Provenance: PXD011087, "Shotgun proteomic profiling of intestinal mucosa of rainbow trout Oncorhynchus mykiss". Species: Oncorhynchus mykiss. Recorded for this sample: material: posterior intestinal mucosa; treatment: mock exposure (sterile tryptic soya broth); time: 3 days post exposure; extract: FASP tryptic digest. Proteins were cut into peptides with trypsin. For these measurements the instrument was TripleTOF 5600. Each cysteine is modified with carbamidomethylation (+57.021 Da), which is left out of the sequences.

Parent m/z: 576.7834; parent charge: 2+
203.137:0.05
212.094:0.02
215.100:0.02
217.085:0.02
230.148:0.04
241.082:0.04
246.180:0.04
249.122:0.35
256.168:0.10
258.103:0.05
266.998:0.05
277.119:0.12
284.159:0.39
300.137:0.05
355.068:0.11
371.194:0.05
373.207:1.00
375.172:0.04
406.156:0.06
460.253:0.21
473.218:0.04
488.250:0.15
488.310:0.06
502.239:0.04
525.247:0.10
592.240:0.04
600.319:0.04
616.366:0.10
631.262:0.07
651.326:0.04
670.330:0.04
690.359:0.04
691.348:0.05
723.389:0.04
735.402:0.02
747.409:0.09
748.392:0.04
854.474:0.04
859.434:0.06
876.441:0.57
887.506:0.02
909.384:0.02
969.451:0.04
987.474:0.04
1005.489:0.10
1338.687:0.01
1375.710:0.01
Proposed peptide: FEEMQEIVK
Reliability: confident, 99%
Competing matches: none
Chemical formula: C51H81N11O17S
Theoretical neutral mass: 1151.5533 Da
Backbone bonds with an ion: 6 of 8
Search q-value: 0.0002
Ions assigned: 246.18 y2, 488.31 y4, 616.37 y5, 747.41 y6, 876.44 y7, 1005.49 y8, 277.12 b2, 406.16 b3, 859.43 y7-NH3, 987.47 y8-H2O, 249.12 a2, 371.19 int. QEI